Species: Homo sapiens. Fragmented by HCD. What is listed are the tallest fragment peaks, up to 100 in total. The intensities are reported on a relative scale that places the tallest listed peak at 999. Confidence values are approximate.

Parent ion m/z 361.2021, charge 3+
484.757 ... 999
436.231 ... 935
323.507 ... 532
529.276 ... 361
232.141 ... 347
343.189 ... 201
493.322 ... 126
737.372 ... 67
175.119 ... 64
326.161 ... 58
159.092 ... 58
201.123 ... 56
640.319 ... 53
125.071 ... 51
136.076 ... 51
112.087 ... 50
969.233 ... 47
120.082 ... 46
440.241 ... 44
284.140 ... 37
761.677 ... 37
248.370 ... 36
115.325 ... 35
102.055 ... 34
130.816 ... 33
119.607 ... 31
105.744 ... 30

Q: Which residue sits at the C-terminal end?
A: Arginine (R)

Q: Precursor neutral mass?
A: Result 1080.584 Da; calc: (m/z − 1.00728) × 3.

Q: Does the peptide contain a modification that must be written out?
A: No, none to report.

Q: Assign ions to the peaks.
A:
- 175.12: y1
- 232.14: y2
- 529.28: y5
- 343.19: y6(2+)
- 436.23: y7(2+)
- 484.76: y8(2+)
- 323.51: y8(3+)
- 284.14: PW internal
- 440.24: PWR internal
- 737.37: PWRPAE internal
- 102.06: imm E
- 112.09: imm R-NH3
- 159.09: imm W

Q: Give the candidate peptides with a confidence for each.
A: LPWRPAEGR (0.99)